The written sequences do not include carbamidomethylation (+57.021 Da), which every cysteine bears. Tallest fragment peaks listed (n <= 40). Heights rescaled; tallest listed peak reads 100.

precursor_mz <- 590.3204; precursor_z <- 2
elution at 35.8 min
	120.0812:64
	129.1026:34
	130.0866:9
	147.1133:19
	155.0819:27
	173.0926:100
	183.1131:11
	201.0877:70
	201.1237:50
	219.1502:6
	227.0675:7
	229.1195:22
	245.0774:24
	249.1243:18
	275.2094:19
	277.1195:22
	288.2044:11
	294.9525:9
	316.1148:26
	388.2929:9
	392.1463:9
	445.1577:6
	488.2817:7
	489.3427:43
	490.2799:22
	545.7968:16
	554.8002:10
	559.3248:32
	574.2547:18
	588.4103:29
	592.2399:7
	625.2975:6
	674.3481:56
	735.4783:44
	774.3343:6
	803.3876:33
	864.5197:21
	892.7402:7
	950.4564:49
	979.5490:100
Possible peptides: {"AEN(+0.98)EFVTIKK": 0.50, "AEN(+0.98)EFVTLKK": 0.50}
Leucine and isoleucine cannot be told apart here.
Interpreted peaks, taking the likeliest candidate:
* 120.08 = immonium F
* 129.10 = y_1-H2O
* 130.09 = y_1-NH3
* 147.11 = y_1
* 173.09 = a_2
* 183.11 = int(VT-H2O)
* 201.09 = b_2
* 201.12 = int(VT)
* 227.07 = int(EN(+0.98)-H2O)
* 245.08 = int(EN(+0.98))
* 249.12 = int(EF-CO)
* 275.21 = y_2
* 277.12 = int(EF)
* 316.11 = b_3
* 388.29 = y_3
* 392.15 = int(N(+0.98)EF)
* 445.16 = b_4
* 489.34 = y_4
* 490.28 = y_8^2
* 545.80 = y_9-H2O^2
* 554.80 = y_9^2
* 588.41 = y_5
* 735.48 = y_6
* 774.33 = b_7-H2O
* 864.52 = y_7
* 979.55 = y_8

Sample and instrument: The origin of the sample is Homo sapiens. MS2 fragmentation method: HCD.